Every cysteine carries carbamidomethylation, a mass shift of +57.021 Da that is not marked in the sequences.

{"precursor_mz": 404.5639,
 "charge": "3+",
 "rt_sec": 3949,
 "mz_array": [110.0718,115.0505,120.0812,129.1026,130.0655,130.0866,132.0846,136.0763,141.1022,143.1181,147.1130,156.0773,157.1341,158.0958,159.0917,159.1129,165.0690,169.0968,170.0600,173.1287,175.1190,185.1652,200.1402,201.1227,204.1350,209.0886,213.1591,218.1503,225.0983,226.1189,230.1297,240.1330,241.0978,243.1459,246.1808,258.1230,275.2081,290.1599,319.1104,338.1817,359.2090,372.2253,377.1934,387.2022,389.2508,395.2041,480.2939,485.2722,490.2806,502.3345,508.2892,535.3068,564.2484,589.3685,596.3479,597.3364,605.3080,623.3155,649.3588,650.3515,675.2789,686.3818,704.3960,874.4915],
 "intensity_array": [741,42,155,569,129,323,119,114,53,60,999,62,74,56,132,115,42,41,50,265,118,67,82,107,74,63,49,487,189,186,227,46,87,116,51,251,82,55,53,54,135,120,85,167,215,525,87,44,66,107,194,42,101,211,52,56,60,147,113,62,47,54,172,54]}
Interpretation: HSLGLDSLNKK, probability 0.99
PTMs: none
Calculated mass: 1210.6670 Da
Precursor mass error: +2.4 ppm
Intensity explained: 58%
Measured neutral mass: 1210.670 Da
Order taken from the database: H1-S2
Assigned peaks:
147.1130,y1
275.2081,y2
389.2508,y3
502.3345,y4
589.3685,y5
704.3960,y6
225.0983,b2
338.1817,b3
395.2041,b4
508.2892,b5
623.3155,b6
129.1026,y1-H2O
130.0866,y1-NH3
372.2253,y3-NH3
686.3818,y6-H2O
377.1934,b4-H2O
490.2806,b5-H2O
605.3080,b6-H2O
480.2939,a5
173.1287,int SL-CO
201.1227,int SL
243.1459,int NK
110.0718,Imm-H

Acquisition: Origin (species): Homo sapiens. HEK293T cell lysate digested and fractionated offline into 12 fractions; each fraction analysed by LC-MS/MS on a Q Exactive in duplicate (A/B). Experimental condition: strain: HEK293T; material: cells; method: Q Exactive, data-dependent MS/MS. The peptides result from digestion with trypsin. Fragmentation method: HCD.